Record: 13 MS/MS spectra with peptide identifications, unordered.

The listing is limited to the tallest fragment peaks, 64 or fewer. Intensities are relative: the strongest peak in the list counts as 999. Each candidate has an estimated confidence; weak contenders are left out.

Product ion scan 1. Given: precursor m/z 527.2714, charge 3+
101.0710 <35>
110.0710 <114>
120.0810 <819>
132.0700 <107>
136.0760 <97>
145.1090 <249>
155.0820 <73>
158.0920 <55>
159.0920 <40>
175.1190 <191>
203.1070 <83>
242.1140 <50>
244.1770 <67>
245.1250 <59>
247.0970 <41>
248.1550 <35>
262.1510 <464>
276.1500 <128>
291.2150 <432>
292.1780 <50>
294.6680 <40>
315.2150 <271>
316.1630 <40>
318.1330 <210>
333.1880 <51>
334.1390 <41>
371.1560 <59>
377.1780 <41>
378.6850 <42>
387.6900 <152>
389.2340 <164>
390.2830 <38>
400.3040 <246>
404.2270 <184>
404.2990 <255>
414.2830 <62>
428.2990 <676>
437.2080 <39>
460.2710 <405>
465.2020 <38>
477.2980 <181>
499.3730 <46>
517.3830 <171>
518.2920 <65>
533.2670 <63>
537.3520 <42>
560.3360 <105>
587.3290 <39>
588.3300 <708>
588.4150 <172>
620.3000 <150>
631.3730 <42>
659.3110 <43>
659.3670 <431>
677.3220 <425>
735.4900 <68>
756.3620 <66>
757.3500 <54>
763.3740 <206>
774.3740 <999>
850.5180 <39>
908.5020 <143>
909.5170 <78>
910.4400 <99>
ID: [+144.1021]-MLAQAFPGSEAASR - secure
Precursor mass error: -1.4 ppm; Explained intensity: 59%; Bond coverage: 13 of 13; Residues the ladder does not order: none
Interpreted peaks:
immonium Q 101.07
immonium F 120.08
tag ion 145.11
internal PG 155.08
y1-NH3+ 158.09
y1+ 175.12
internal PGS 242.11
y2-NH3+ 245.13
a1+ 248.16
y2+ 262.15
b1+ 276.15
y3-NH3+ 316.16
y3+ 333.19
internal PGSE 371.16
y8-H2O++ 378.69
y8++ 387.69
b2+ 389.23
y4+ 404.23
b3+ 460.27
y5+ 533.27
a4+ 560.34
b4+ 588.33
y6+ 620.30
a5+ 631.37
y7-H2O+ 659.31
b5+ 659.37
y7+ 677.32
y8-H2O+ 756.36
y8-NH3+ 757.35
y8+ 774.37

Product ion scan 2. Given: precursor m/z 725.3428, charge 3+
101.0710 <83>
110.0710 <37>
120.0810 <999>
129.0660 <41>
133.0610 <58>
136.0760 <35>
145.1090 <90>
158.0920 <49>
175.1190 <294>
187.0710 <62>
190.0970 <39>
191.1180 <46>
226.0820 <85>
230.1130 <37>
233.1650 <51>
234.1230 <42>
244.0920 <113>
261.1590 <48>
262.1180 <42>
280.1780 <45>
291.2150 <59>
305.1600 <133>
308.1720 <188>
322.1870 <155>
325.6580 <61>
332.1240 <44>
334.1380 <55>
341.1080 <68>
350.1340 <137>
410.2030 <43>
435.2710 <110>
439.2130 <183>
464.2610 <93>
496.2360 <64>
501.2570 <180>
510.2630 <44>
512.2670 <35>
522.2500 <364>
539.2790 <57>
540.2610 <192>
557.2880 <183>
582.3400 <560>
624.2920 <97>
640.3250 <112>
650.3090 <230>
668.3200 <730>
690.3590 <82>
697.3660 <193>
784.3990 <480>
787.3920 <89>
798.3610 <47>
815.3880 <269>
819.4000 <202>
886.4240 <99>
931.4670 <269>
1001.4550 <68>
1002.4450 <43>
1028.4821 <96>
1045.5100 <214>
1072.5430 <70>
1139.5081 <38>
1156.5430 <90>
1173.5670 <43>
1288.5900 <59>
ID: [+144.1021]-YMTQFADQNFSDFLFR - secure
Precursor mass error: +0.2 ppm; Explained intensity: 81%; Bond coverage: 15 of 15; Residues the ladder does not order: none
Interpreted peaks:
immonium Q 101.07
immonium F 120.08
immonium Y 136.08
tag ion 145.11
y1-NH3+ 158.09
y1+ 175.12
internal AD 187.07
internal TQ 230.11
internal FL-CO 233.17
internal NF-CO 234.12
internal DQ 244.09
internal FL 261.16
internal NF 262.12
a1+ 280.18
y2-NH3+ 305.16
b1+ 308.17
y2+ 322.19
internal FSD-H2O 332.12
internal FAD 334.14
internal FSD 350.13
y3+ 435.27
b2+ 439.21
a3+ 512.27
b3-H2O+ 522.25
b3+ 540.26
y4+ 582.34
a4+ 640.33
b4-H2O+ 650.31
b4+ 668.32
y5+ 697.37
y6+ 784.40
a5+ 787.39
b5-NH3+ 798.36
b5+ 815.39
b6+ 886.42
y7+ 931.47
b7+ 1001.46
y8-NH3+ 1028.48
y8+ 1045.51
y9-NH3+ 1156.54
y9+ 1173.57
y10+ 1288.59

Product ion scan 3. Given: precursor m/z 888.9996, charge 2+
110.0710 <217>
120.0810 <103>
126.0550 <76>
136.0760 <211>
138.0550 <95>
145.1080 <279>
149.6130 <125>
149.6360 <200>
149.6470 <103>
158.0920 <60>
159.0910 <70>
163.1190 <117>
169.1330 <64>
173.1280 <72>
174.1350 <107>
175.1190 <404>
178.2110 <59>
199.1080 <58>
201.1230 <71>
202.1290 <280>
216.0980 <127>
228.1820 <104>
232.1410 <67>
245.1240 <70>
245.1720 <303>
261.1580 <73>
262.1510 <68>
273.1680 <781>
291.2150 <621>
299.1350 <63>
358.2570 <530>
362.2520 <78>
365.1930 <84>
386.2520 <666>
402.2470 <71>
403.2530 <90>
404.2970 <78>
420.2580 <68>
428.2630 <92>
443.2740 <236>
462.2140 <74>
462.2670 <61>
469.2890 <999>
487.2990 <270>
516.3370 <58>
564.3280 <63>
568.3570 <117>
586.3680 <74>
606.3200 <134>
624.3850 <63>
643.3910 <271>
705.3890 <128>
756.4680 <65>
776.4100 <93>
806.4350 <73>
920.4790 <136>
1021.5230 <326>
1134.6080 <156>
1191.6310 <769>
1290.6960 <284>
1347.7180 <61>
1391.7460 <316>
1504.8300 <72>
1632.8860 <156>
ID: [+144.1021]-GALTVGITNTVGSSISR - secure
Precursor mass error: -0.9 ppm; Explained intensity: 68%; Bond coverage: 14 of 16; Residues the ladder does not order: G12-S13, S14-I15
Interpreted peaks:
tag ion 145.11
y1-NH3+ 158.09
internal TV-CO 173.13
a1+ 174.14
y1+ 175.12
internal TV 201.12
b1+ 202.13
internal TN 216.10
y2-NH3+ 245.12
a2+ 245.17
y2+ 262.15
b2+ 273.17
a3+ 358.26
b3+ 386.25
y4+ 462.27
b4-H2O+ 469.29
b4+ 487.30
b5-H2O+ 568.36
b5+ 586.37
y6+ 606.32
b6+ 643.39
y7+ 705.39
b7+ 756.47
y8+ 806.44
y9+ 920.48
y10+ 1021.52
y11+ 1134.61
y12+ 1191.63
y13+ 1290.70
y14+ 1391.75
y15+ 1504.83

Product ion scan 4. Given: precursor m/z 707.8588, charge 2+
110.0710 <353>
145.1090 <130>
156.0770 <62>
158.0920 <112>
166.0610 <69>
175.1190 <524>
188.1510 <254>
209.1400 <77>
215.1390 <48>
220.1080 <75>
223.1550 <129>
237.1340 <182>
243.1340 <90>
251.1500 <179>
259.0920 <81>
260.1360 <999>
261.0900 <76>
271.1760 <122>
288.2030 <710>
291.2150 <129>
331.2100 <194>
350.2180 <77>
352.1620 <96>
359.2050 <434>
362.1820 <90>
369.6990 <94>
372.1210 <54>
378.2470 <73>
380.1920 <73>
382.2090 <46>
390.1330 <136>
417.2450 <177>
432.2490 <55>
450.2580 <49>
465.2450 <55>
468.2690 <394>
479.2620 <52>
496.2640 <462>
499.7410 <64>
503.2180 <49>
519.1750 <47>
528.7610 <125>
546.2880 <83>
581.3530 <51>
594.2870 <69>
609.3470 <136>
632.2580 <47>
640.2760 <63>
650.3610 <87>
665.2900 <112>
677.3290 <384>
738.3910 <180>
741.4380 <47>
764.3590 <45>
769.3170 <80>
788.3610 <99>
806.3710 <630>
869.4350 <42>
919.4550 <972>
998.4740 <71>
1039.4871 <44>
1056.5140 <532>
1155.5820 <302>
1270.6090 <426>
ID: [+144.1021]-DVHLEMEEIR - secure
Precursor mass error: -1.0 ppm; Explained intensity: 84%; Bond coverage: 9 of 9; Residues the ladder does not order: none
Interpreted peaks:
immonium H 110.07
tag ion 145.11
y1-NH3+ 158.09
y1+ 175.12
internal VH-CO 209.14
internal LE-CO 215.14
internal HL-CO 223.16
internal VH 237.13
internal LE 243.13
internal HL 251.15
internal EE 259.09
b1+ 260.14
internal EM 261.09
y2-NH3+ 271.18
y2+ 288.20
a2+ 331.21
internal VHL 350.22
b2+ 359.21
internal HLE-H2O 362.18
b5++ 369.70
internal EME-H2O 372.12
internal HLE 380.19
internal EME 390.13
y3+ 417.25
a3+ 468.27
internal VHLE 479.26
b3+ 496.26
b7++ 499.74
internal LEME 503.22
internal EMEE 519.18
y8++ 528.76
y4+ 546.29
a4+ 581.35
b4+ 609.35
y5+ 677.33
b5+ 738.39
y6-H2O+ 788.36
y6+ 806.37
b6+ 869.44
y7+ 919.46
b7+ 998.47
y8-NH3+ 1039.49
y8+ 1056.51
y9+ 1155.58

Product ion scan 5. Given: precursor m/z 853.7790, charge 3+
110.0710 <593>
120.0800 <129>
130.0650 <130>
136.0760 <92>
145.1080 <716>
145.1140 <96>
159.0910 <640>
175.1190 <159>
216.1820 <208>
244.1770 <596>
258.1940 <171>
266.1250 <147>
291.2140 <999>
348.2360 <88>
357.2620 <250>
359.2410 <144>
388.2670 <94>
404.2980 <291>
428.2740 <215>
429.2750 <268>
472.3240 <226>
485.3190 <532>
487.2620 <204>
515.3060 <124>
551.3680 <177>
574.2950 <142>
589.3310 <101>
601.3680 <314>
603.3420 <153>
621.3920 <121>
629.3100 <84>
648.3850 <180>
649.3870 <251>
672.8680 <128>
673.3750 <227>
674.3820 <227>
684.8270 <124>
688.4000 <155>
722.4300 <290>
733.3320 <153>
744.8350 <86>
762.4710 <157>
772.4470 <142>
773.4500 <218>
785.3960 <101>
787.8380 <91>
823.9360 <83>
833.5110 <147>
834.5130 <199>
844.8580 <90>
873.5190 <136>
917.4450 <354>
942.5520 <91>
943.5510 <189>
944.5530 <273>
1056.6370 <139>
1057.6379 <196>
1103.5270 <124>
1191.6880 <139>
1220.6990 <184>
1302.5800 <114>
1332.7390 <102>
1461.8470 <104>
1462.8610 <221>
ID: [+144.1021]-VNESTQNWHQLENIGNFIK[+144.1021] - secure
Precursor mass error: +1.2 ppm; Explained intensity: 44%; Bond coverage: 10 of 18; Residues the ladder does not order: N2-E3, T5-N7, H9-Q10, L11-I14, G15-N16
Interpreted peaks:
immonium H 110.07
immonium F 120.08
tag ion 145.11
immonium W 159.09
a1+ 216.18
b1+ 244.18
y1+ 291.21
y2+ 404.30
b3+ 487.26
y3+ 551.37
b4+ 574.30
y4-NH3+ 648.39
b10++ 684.83
y5+ 722.43
b6-H2O+ 785.40
b7+ 917.45
b8+ 1103.53
y9+ 1191.69

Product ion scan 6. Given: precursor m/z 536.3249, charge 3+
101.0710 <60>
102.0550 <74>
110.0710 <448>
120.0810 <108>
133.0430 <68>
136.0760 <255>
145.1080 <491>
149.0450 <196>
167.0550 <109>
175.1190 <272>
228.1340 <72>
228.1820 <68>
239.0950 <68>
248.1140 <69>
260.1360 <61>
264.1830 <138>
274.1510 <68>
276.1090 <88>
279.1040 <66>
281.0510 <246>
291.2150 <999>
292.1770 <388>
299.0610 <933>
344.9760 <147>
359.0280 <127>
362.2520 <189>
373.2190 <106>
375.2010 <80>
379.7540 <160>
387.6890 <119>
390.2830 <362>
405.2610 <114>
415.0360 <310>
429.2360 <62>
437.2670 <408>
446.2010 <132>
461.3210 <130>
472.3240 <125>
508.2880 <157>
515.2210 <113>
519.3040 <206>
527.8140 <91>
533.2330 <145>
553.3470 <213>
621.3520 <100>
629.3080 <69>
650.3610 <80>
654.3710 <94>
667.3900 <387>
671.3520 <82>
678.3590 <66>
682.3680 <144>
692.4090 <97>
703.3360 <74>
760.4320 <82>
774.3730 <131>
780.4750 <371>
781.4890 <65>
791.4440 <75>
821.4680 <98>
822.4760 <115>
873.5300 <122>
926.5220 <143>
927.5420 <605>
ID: [+144.1021]-K[+144.1021]ILDDIC[+57.0215]VAK[+144.1021] - secure
Precursor mass error: +2.4 ppm; Explained intensity: 23%; Bond coverage: 6 of 9; Residues the ladder does not order: K1-D4
Interpreted peaks:
immonium C(cam) 133.04
tag ion 145.11
y1+ 291.22
y2+ 362.25
b4++ 379.75
b5++ 437.27
y3+ 461.32
y4+ 621.35
b9-NH3++ 650.36
b5+ 873.53

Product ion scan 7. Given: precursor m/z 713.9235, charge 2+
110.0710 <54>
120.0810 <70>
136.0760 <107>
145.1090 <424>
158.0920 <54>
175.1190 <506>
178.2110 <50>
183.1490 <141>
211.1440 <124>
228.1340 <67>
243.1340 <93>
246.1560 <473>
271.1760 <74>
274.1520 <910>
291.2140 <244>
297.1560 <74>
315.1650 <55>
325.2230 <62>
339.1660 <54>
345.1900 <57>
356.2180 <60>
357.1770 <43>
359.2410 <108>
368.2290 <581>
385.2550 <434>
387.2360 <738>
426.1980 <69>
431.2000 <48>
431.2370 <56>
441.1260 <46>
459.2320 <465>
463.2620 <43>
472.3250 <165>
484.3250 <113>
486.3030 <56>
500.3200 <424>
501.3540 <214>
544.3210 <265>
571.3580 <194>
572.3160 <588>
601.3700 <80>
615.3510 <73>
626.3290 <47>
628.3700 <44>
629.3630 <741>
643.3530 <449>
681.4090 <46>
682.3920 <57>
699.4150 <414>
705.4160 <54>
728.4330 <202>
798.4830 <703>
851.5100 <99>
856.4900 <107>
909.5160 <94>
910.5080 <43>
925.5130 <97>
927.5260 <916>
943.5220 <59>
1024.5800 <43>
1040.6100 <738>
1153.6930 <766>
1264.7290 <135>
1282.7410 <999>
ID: [+144.1021]-ELLEVQSVPLR - secure
Precursor mass error: +0.8 ppm; Explained intensity: 72%; Bond coverage: 9 of 10; Residues the ladder does not order: P9-L10
Interpreted peaks:
tag ion 145.11
y1-NH3+ 158.09
y1+ 175.12
internal PL-CO 183.15
internal PL 211.14
internal VQ 228.13
internal LE 243.13
a1+ 246.16
y2-NH3+ 271.18
b1+ 274.15
internal VQS-H2O 297.16
internal VQS 315.17
internal EVQ-H2O 339.17
internal LLE 356.22
internal EVQ 357.18
a2+ 359.24
y3-NH3+ 368.23
y3+ 385.26
b2+ 387.24
a3+ 472.33
y4+ 484.33
b3+ 500.32
y5+ 571.36
a4+ 601.37
b4+ 629.36
y6-H2O+ 681.41
y6-NH3+ 682.39
y6+ 699.42
precursor-NH3++ 705.42
b5+ 728.43
y7+ 798.48
b6+ 856.49
y8-H2O+ 909.52
y8-NH3+ 910.51
b7-H2O+ 925.51
y8+ 927.53
b7+ 943.52
b8-H2O+ 1024.58
y9+ 1040.61
y10+ 1153.69

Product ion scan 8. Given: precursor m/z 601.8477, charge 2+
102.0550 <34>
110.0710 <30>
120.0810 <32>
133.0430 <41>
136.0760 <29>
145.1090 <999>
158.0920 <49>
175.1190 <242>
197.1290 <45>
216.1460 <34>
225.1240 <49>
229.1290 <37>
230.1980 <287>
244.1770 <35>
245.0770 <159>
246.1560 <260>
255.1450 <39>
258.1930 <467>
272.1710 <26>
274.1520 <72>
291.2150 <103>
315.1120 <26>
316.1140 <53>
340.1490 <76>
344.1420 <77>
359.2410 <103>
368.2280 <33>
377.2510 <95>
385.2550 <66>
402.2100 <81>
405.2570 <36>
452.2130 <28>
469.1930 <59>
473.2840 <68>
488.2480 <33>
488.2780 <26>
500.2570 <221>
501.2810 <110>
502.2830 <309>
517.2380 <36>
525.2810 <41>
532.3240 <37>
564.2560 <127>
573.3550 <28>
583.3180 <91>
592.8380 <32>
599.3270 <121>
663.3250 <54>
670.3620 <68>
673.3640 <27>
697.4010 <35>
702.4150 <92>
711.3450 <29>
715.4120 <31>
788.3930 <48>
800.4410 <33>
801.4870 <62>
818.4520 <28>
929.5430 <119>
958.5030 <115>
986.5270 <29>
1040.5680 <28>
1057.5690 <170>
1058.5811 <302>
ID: [+144.1021]-EQVTLLEAR - secure
Precursor mass error: +1.7 ppm; Explained intensity: 37%; Bond coverage: 6 of 8; Residues the ladder does not order: T4-L5, L6-E7
Interpreted peaks:
immonium E 102.06
tag ion 145.11
y1-NH3+ 158.09
y1+ 175.12
y2-NH3+ 229.13
y2+ 246.16
b1+ 274.15
b2+ 402.21
a3+ 473.28
y4+ 488.28
b3+ 501.28
precursor-H2O++ 592.84
b5-H2O+ 697.40
y6+ 702.42
b5+ 715.41
y7+ 801.49
y8+ 929.54

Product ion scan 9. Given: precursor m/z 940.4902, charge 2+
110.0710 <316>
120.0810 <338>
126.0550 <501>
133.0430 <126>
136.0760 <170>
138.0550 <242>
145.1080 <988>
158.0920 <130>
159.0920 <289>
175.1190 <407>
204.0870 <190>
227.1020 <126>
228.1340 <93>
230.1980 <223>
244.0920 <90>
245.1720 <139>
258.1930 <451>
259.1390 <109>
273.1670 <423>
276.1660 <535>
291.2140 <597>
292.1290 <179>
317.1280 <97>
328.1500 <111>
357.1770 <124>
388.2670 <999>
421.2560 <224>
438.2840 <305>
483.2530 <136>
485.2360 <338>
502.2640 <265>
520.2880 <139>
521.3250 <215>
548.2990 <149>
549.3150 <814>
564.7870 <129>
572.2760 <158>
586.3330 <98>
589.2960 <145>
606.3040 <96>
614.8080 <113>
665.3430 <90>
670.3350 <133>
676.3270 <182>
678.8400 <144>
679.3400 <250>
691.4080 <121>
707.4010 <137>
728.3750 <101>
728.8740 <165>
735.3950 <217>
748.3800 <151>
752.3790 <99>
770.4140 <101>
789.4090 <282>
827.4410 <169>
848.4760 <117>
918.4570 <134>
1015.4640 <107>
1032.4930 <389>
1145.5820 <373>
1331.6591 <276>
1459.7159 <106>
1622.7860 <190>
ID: [+144.1021]-IYQWINELSSPETR - secure
Precursor mass error: +3.2 ppm; Explained intensity: 56%; Bond coverage: 12 of 13; Residues the ladder does not order: P11-E12
Interpreted peaks:
immonium Y 136.08
tag ion 145.11
y1-NH3+ 158.09
immonium W 159.09
y1+ 175.12
internal PE 227.10
internal IN 228.13
a1+ 230.20
internal NE 244.09
b1+ 258.19
y2-NH3+ 259.14
y2+ 276.17
internal YQ 292.13
internal PET 328.15
internal INE 357.18
b2+ 421.26
y4-NH3+ 485.24
y4+ 502.26
a3+ 521.33
b3+ 549.32
y10-NH3++ 564.79
y5+ 589.30
y6+ 676.33
a4+ 707.40
b4+ 735.40
y7+ 789.41
b5+ 848.48
y8+ 918.46
y9-NH3+ 1015.46
y9+ 1032.49
y10+ 1145.58
y11+ 1331.66
y12+ 1459.72
y13+ 1622.79

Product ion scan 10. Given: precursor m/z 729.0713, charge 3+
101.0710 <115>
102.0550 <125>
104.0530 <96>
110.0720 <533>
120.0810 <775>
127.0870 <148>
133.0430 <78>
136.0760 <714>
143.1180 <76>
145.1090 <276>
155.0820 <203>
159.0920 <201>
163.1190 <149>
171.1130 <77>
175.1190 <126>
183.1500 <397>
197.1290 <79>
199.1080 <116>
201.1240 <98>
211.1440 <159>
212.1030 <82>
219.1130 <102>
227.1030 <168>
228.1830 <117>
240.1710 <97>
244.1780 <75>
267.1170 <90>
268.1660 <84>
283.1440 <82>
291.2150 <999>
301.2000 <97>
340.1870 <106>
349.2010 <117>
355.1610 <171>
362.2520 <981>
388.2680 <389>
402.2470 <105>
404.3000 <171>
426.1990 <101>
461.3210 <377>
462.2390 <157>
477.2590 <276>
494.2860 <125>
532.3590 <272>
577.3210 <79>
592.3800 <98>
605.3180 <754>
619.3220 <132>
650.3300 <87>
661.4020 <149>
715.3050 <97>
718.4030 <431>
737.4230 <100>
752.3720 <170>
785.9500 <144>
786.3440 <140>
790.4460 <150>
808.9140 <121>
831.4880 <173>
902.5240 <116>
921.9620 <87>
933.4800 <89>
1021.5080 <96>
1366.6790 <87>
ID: [+144.1021]-GFQQISFVNSIATSK[+144.1021]GGR - probable
Precursor mass error: +1.2 ppm; Explained intensity: 22%; Bond coverage: 5 of 17; Residues the ladder does not order: G1-F2, S6-G17
Interpreted peaks:
immonium Q 101.07
immonium F 120.08
tag ion 145.11
y1+ 175.12
b2+ 349.20
b3+ 477.26
a4+ 577.32
b4+ 605.32
b5+ 718.40

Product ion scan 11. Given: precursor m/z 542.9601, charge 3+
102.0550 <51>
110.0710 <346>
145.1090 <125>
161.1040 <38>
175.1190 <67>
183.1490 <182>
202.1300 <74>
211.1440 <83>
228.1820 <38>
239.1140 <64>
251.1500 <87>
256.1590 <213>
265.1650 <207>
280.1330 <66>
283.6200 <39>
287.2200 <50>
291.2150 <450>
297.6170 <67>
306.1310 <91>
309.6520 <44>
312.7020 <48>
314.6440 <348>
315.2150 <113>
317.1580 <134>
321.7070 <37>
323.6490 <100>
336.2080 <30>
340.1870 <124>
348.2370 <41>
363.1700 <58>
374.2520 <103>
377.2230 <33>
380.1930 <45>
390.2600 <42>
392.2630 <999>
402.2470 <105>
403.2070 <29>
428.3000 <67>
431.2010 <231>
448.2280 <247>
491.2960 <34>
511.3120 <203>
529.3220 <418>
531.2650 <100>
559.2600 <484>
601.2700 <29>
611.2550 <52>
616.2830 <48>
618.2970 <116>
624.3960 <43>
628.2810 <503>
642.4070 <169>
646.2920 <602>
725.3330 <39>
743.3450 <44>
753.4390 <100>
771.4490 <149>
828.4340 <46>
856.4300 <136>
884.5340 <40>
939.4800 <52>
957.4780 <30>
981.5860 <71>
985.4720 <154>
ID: [+144.1021]-GDNQSPIELHTK[+144.1021] - secure
Precursor mass error: -2.0 ppm; Explained intensity: 80%; Bond coverage: 11 of 11; Residues the ladder does not order: none
Interpreted peaks:
immonium E 102.06
immonium H 110.07
tag ion 145.11
internal PI-CO 183.15
b1+ 202.13
internal PI 211.14
internal HT 239.11
internal LH 251.15
y3-H2O++ 256.16
y3++ 265.17
y1+ 291.22
y4-H2O++ 312.70
b2+ 317.16
y4++ 321.71
internal PIE 340.19
y2-H2O+ 374.25
y5-H2O++ 377.22
internal ELH 380.19
y2+ 392.26
a3+ 403.21
b3+ 431.20
y7++ 491.30
y3-H2O+ 511.31
y3+ 529.32
a4+ 531.27
b4+ 559.26
a5+ 618.30
y4-H2O+ 624.40
b5-H2O+ 628.28
y4+ 642.41
b5+ 646.29
b6-H2O+ 725.33
b6+ 743.35
y5-H2O+ 753.44
y5+ 771.45
a7+ 828.43
b7+ 856.43
y6+ 884.53
a8+ 957.48
y7+ 981.59
b8+ 985.47

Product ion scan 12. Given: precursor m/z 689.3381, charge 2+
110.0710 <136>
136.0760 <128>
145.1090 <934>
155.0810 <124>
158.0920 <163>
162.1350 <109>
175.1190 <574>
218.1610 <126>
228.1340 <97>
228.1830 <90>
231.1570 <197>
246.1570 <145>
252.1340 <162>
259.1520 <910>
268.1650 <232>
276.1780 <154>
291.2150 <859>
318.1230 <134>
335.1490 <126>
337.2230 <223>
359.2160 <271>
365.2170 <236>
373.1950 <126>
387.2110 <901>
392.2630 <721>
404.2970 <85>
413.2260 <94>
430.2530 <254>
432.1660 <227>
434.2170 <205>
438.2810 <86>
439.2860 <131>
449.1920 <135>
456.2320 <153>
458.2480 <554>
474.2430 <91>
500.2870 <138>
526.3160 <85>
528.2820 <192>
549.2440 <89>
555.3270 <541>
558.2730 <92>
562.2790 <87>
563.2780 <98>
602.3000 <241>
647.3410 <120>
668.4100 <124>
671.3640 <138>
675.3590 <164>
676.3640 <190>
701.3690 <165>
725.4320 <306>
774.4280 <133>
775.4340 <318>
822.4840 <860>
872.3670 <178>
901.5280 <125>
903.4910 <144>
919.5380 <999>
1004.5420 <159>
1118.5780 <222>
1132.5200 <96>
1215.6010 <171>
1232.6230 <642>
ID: [+144.1021]-TFLGHEDC[+57.0215]VR - probable
Precursor mass error: -0.9 ppm; Explained intensity: 16%; Bond coverage: 5 of 9; Residues the ladder does not order: F2-L3, G4-E6, C8-V9
Interpreted peaks:
immonium H 110.07
tag ion 145.11
y1-NH3+ 158.09
y1+ 175.12
a1+ 218.16
b1+ 246.16
y3+ 434.22
y4+ 549.24
y7+ 872.37
y9+ 1132.52

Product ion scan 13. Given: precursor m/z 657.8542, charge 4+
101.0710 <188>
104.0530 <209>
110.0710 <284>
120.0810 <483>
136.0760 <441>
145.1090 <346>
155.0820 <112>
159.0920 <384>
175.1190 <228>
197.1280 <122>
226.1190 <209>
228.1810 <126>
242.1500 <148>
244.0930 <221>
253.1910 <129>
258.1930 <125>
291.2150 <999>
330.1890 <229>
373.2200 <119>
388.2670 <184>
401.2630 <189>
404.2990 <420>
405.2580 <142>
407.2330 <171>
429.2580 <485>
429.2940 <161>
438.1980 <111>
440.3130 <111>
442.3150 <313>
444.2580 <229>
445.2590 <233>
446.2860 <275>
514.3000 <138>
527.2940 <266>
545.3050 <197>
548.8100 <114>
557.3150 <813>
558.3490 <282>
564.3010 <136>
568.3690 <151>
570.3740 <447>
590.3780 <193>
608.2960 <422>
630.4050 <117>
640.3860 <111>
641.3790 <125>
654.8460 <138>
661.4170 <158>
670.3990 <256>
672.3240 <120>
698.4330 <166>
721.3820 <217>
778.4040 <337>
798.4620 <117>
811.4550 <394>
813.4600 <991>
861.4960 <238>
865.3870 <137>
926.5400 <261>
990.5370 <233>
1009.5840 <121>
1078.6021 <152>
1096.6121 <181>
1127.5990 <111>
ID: [+144.1021]-ANVQLQQYLADLHEAEAWIK[+144.1021] - secure
Precursor mass error: -2.8 ppm; Explained intensity: 39%; Bond coverage: 12 of 19; Residues the ladder does not order: A1-N2, Q7-L12, A15-E16
Interpreted peaks:
immonium Q 101.07
immonium H 110.07
immonium Y 136.08
tag ion 145.11
immonium W 159.09
y1+ 291.22
b2+ 330.19
a3+ 401.26
y2+ 404.30
b3+ 429.26
b4+ 557.32
y8++ 564.30
y3+ 590.38
y4+ 661.42
b5+ 670.40
b6+ 798.46
y6+ 861.50
y7+ 990.54
y8+ 1127.60

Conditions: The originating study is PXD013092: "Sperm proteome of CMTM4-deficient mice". Sample species: Mus musculus. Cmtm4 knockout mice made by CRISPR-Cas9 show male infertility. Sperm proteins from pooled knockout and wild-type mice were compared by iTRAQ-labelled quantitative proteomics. Sample details: material: sperm; itraq mix: Cmtm4 knockout and wild type. Digested with trypsin. What were the spectra measured on? Q Exactive.